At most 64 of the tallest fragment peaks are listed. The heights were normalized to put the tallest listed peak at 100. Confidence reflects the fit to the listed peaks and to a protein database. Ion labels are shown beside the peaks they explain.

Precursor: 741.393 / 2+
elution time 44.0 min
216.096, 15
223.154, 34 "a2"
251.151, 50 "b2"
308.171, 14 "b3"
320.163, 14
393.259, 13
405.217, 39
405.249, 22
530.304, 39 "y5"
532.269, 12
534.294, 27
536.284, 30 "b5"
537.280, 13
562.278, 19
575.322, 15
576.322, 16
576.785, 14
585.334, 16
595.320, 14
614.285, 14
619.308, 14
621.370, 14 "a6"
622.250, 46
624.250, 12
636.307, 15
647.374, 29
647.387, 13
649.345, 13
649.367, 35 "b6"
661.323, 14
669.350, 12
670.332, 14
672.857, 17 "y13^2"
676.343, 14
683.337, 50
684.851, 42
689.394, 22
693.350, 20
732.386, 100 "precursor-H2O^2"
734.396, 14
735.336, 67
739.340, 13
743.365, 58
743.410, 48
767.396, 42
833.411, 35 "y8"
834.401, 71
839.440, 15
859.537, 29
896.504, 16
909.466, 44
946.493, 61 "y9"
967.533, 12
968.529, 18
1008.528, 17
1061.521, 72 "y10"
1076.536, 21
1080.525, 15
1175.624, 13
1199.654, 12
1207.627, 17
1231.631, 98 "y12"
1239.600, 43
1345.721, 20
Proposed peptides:
* HLGIDLTSDGVQAR (confidence 99%)
Elemental formula: C62H104N20O22; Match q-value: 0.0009; Observed mass: 1480.771 Da

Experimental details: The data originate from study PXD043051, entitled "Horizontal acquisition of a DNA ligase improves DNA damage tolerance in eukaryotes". organism=Adineta vaga. Sample details: material: whole animal soluble protein extract. Enzymatic digestion was performed using trypsin. The mass spectrometer used for acquisition was timsTOF Pro.